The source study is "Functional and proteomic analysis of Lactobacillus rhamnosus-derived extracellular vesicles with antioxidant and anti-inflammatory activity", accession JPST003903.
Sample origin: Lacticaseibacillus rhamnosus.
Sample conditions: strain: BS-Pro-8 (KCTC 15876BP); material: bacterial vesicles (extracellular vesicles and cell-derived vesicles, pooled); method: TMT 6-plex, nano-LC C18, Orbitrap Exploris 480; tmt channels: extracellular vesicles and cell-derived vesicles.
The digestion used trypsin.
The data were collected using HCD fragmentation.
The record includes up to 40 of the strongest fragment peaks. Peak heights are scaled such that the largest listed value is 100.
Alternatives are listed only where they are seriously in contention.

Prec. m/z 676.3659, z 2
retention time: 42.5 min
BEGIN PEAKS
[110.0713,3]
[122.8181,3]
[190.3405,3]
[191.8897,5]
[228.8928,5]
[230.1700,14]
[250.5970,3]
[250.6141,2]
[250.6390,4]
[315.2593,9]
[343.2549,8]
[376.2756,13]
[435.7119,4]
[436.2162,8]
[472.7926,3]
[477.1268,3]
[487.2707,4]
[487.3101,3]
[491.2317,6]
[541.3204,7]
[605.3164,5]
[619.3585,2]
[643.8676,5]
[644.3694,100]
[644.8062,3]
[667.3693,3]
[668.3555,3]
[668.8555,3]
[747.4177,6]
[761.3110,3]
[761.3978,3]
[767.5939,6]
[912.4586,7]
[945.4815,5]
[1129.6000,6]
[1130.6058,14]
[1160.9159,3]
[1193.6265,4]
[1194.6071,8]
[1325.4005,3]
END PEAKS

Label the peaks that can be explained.
y1 +K(tmt) = 376.2756; y4 +AGD = 619.3585; y5 +Q = 747.4177; b1 +(tmt)-I = 343.2549; b3 +M(ox)D = 605.3164; y7-CH4SO = 945.4815; b3-CH4SO = 541.3204; b7-CH4SO = 912.4586; a1 = 315.2593; precursor-CH4SO 2+ = 644.3694; precursor-H2O 2+ = 667.3693; intact tag = 230.1700

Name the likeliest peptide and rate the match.
(tmt)-IM(ox)DQAGDK(tmt) (0.99)

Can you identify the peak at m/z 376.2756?
m/z 376.2756 is due to y1, that is, the last residue (K), charge 1+.

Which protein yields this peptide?
Phosphoglycerate kinase (pgk, A0A0E3D3P6), residues 255 to 262.